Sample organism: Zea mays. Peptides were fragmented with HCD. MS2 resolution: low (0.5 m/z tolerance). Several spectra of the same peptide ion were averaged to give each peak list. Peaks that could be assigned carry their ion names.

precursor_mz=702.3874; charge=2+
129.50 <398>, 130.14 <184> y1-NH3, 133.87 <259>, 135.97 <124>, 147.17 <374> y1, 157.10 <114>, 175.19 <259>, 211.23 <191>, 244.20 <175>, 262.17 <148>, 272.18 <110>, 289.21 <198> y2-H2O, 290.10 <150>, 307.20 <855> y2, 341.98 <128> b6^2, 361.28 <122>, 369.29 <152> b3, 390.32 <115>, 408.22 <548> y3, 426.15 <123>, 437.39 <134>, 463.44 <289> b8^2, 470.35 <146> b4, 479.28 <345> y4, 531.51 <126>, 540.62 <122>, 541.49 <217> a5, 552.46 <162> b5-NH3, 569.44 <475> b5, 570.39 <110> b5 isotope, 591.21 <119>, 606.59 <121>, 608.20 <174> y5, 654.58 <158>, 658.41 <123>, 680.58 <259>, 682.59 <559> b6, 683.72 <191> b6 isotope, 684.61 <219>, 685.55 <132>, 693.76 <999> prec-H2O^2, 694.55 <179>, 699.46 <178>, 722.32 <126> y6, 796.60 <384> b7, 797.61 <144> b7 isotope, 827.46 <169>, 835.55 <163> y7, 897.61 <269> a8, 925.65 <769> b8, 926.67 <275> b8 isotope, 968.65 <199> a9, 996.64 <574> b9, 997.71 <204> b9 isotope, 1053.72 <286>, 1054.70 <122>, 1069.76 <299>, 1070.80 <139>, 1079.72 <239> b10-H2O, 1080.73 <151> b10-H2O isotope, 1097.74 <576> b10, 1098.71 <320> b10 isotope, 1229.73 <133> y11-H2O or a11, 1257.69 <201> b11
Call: RVLTVLNEATC(+57.02)K
ID confidence: confident
Modified residues: carbamidomethylation on C11 | Molecular formula: C59H106N18O19S | Calculated mass: 1402.7602 Da | Matched intensity: 68% | Backbone bonds with an ion: 9 of 11